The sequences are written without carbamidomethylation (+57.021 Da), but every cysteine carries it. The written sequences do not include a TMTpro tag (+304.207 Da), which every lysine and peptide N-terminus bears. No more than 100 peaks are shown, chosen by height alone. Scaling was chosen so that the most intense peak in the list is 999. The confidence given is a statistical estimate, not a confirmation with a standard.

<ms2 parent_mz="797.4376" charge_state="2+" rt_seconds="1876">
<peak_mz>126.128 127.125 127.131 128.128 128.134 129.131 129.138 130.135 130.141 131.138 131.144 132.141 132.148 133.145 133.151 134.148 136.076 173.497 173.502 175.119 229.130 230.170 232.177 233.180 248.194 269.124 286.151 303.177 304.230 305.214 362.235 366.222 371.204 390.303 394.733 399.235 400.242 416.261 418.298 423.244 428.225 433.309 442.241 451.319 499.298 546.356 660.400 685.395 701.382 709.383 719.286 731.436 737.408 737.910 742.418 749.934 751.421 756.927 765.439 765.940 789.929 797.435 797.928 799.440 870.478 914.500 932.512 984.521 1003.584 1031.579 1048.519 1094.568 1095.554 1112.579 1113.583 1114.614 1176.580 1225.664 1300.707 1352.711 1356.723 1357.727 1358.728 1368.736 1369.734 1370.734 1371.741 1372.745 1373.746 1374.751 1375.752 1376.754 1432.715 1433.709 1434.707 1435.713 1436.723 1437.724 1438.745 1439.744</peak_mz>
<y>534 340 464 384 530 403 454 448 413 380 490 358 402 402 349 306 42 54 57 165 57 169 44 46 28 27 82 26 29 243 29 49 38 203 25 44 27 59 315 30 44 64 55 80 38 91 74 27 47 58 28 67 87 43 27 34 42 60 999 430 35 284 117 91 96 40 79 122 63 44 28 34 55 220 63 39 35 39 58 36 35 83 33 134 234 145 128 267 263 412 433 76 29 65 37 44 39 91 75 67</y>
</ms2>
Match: IQNAGGSVM[+15.9949]IQR (99%)
Calculated monoisotopic mass: 1592.8629 Da | Precursor error: -1.4 ppm | Share of listed intensity explained: 71% | Measured neutral mass: 1592.861 Da | Order not fixed by the main ion series: G5-S7
Peak annotations: {"175.12": "y(1)", "303.18": "y(2)", "416.26": "y(3)", "1048.52": "y(10)", "1176.58": "y(11)", "418.30": "b(1)", "546.36": "b(2)", "660.40": "b(3)", "731.44": "b(4)", "932.51": "b(7)", "1031.58": "b(8)", "286.15": "y(2)-NH3", "399.24": "y(3)-NH3", "499.30": "y(4)-CH4SO", "685.40": "y(6)-CH4SO", "742.42": "y(7)-CH4SO", "799.44": "y(8)-CH4SO", "870.48": "y(9)-CH4SO", "984.52": "y(10)-CH4SO", "1112.58": "y(11)-CH4SO", "914.50": "b(7)-H2O", "1114.61": "b(9)-CH4SO", "390.30": "a(1)", "1003.58": "a(8)", "765.44": "parent-CH4SO(2+)", "797.44": "parent(2+)", "305.21": "whole tag", "126.13": "reporter", "127.13": "reporter", "127.13": "reporter", "128.13": "reporter", "128.13": "reporter", "129.13": "reporter", "129.14": "reporter", "130.14": "reporter", "130.14": "reporter", "131.14": "reporter", "131.14": "reporter", "132.14": "reporter", "132.15": "reporter", "133.15": "reporter", "133.15": "reporter", "134.15": "reporter", "765.94": "parent-CH4SO(2+)+i", "1113.58": "y(11)-CH4SO+i"}

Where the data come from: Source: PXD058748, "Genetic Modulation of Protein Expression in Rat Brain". In terms of species, the sample is from Rattus norvegicus. Sample details: material: whole brain. The enzyme used for digestion was trypsin. Mass spectrometer: Orbitrap Fusion. Fragmentation method: HCD.